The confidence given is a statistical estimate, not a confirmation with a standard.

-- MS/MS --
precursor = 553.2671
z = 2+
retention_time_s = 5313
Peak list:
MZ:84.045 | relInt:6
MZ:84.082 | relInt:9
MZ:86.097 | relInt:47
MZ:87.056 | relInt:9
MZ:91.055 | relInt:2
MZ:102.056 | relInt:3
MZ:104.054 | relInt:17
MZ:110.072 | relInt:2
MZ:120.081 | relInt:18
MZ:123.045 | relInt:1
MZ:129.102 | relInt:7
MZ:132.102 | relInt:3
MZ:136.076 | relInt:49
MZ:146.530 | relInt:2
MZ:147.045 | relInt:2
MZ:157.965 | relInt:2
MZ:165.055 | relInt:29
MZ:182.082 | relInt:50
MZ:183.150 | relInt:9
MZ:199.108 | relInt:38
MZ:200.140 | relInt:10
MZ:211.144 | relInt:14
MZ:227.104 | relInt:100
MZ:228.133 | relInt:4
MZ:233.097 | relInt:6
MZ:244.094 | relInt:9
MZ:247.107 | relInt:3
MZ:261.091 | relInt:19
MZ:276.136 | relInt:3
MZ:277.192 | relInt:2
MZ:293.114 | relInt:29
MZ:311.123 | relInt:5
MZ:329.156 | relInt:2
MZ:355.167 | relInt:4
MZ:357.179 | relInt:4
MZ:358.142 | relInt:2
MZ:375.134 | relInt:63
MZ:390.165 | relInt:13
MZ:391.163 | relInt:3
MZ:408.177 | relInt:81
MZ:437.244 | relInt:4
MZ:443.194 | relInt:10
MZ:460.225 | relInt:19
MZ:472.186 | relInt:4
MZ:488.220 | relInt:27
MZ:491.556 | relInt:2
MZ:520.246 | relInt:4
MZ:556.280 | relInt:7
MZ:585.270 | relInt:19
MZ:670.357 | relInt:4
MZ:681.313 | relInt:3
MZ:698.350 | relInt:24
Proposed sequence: MENLPLPEY (0.99)
Mods: none
Elemental formula: C50H76N10O16S
Calculated mass: 1104.5161 Da
Precursor mass error: +3.2 ppm
Bonds covered: 7 of 8
Protein's organism: Homo sapiens
Observed mass: 1104.520 Da
Assigned peaks: int PE = 227.104; y3 = 408.177; b3 = 375.134; y1 = 182.082; immonium Y = 136.076; immonium L/I = 86.097; int PE-CO = 199.108; y2-H2O = 293.114; b4 = 488.220; b6 = 698.350; b5 = 585.270; b2 = 261.091; a4 = 460.225; immonium M = 104.054; int LP = 211.144; y3-H2O = 390.165; int NL-CO = 200.140; immonium N = 87.056; int LP-CO = 183.150; int EN = 244.094; a2 = 233.097; immonium E-H2O = 84.045; y2 = 311.123; a6 = 670.357; int NL = 228.133; int ENL = 357.179; immonium E = 102.056

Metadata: In terms of species, the sample is from Homo sapiens. Sample conditions: extract: MHC class I immunoprecipitated peptides. The workflow contained no protease digestion step. The data come from orbitrap.